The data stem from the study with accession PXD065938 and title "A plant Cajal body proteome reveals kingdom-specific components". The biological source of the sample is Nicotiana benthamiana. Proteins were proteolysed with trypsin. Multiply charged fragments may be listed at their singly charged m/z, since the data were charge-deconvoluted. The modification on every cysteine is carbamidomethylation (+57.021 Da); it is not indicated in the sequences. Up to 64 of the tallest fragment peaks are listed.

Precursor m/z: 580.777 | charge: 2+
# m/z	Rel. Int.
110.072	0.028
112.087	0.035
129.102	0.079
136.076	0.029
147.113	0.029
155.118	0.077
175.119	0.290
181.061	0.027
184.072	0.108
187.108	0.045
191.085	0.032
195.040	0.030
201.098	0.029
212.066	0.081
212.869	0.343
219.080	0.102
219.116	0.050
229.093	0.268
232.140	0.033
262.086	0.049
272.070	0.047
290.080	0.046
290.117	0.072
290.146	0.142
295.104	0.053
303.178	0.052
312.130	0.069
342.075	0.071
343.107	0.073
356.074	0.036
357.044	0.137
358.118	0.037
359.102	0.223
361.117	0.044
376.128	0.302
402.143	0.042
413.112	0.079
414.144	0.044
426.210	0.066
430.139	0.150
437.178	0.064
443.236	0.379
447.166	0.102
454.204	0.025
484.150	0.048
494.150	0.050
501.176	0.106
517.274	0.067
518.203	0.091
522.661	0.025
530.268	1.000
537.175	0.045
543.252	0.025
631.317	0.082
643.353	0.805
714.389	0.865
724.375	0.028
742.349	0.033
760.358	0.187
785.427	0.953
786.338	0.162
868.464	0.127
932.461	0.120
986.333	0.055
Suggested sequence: NNM[+15.9949]AAISPNGR
Certainty: 99%
Chemical formula: C45H77N17O17S | Intensity explained: 71% | Precursor neutral mass: 1159.539 Da | Stretches of unproven order: P8-N9
Peak identities: 530.268 is y5; 785.427 is y8; 714.389 is y7; 643.353 is y6; 443.236 is y4; 376.128 is b3; 175.119 is y1; 229.093 is b2; 359.102 is b3-NH3; 430.139 is b4-NH3; 868.464 is y9-CH4SO; 932.461 is y9; 501.176 is b5-NH3; 447.166 is b4; 219.080 is M[+15.9949]A internal; 518.203 is b5; 212.066 is b2-NH3; 290.117 is M[+15.9949]AA internal; 312.130 is b3-CH4SO; 426.210 is y4-NH3; 262.086 is NM[+15.9949] internal; 358.118 is b3-H2O; 112.087 is imm R-NH3; 232.140 is y2; 191.085 is M[+15.9949]A-CO internal; 201.098 is a2; 454.204 is b5-CH4SO